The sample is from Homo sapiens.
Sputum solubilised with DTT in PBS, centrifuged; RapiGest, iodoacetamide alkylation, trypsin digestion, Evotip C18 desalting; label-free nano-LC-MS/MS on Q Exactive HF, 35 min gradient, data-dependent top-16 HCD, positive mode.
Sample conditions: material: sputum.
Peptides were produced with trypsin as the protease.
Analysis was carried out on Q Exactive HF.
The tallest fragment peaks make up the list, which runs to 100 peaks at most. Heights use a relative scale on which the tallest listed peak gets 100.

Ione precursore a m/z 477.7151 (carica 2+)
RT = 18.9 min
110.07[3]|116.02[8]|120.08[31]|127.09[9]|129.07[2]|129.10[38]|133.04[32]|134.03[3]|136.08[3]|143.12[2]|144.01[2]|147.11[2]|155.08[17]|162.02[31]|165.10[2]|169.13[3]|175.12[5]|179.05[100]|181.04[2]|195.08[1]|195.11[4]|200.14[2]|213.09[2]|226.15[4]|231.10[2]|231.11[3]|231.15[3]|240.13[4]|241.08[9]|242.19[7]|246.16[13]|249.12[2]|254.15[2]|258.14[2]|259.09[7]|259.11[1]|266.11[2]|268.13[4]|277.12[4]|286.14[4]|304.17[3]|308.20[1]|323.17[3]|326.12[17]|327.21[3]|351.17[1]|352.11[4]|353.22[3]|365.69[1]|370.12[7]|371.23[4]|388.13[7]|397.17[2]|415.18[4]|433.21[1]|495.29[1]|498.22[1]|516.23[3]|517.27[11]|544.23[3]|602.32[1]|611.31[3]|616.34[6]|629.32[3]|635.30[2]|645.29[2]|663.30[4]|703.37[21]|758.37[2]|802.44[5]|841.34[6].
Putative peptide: LKEEEFC(+57.02) 95%
PTMs: carbamidomethylation on C7
Calculated monoisotopic mass: 953.4164 Da
Precursor mass error: -0.8 ppm
Backbone bonds with an ion: 5 of 6
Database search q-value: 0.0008
Organism: Homo sapiens
Termini: one end was not made by the enzyme
Stretches of unproven order: none
Explained peaks:
179.05  y1
133.04  imm(C(cam))
120.08  imm(F)
326.12  y2
388.13  int. EEE
242.19  b2
370.12  int. EEE-H2O
841.34  y6
371.23  b3
516.23  int. KEEE
629.32  b5
611.31  b5-H2O
353.22  b3-H2O
758.37  b6-H2O